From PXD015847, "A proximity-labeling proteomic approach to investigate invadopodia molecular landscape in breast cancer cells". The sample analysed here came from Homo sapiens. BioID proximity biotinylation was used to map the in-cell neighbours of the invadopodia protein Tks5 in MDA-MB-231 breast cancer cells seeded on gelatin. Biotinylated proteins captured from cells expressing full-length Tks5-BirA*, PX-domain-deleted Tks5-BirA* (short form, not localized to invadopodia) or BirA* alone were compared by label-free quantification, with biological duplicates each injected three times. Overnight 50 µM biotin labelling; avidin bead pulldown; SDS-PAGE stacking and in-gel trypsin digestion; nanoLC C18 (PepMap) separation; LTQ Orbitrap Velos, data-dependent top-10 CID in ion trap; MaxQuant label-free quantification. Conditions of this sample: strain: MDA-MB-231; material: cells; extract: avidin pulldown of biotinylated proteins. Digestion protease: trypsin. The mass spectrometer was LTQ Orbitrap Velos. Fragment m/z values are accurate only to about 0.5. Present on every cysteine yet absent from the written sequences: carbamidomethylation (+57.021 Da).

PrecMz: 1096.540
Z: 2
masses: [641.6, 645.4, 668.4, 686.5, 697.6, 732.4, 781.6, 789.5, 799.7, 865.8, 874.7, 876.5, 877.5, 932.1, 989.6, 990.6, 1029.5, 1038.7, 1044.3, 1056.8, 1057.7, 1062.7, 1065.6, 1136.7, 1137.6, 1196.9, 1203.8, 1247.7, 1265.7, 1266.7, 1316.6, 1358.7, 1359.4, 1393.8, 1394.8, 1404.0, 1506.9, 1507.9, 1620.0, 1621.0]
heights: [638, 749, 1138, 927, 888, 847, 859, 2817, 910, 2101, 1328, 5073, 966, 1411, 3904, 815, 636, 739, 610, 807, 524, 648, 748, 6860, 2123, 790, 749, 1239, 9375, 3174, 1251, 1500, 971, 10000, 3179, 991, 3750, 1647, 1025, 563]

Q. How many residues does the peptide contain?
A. A total of 18 residues.

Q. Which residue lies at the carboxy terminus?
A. Arginine, R.

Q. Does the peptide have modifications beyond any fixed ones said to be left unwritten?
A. Modifications to report: none.

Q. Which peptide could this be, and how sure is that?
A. LTDDQLIKEFLSGSYCFR, very high, 99%

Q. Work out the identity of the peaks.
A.
y4 645.4
b6-H2O 668.4
b6 686.5
y11 2+ 697.6
y5 732.4
b7-H2O 781.6
y6 789.5
b7 799.7
y14-H2O 2+ 865.8
y14 2+ 874.7
y7 876.5
y7 isotope 877.5
y15 2+ 932.1
y8 989.6
y8 isotope 990.6
b9-H2O 1038.7
b9 1056.8
b9 isotope 1057.7
y9 1136.7
y9 isotope 1137.6
b10 1203.8
y10-H2O 1247.7
y10 1265.7
y10 isotope 1266.7
y11 1393.8
y11 isotope 1394.8
b12 1404.0
y12 1506.9
y12 isotope 1507.9
y13 1620.0
y13 isotope 1621.0